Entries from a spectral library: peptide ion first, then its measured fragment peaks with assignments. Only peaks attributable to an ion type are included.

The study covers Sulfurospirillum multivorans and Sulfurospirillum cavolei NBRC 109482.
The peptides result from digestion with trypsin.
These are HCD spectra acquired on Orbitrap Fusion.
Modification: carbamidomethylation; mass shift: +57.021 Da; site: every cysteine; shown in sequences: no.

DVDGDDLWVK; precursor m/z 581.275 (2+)
129.102|3 = y1-H2O
130.086|3 = y1-NH3
147.113|6 = y1
159.092|3 = immonium W
187.108|100 = a2
215.103|16 = b2
246.181|5 = y2
288.083|2 = int DGD
300.171|1 = int LW
330.130|2 = b3
401.167|2 = int GDDL
403.110|4 = int DGDD
415.198|2 = int DLW
432.261|9 = y3
545.345|5 = y4
660.373|4 = y5
775.400|2 = y6
832.421|12 = y7
929.438|2 = y8-H2O
947.448|41 = y8
Probability correct: 99%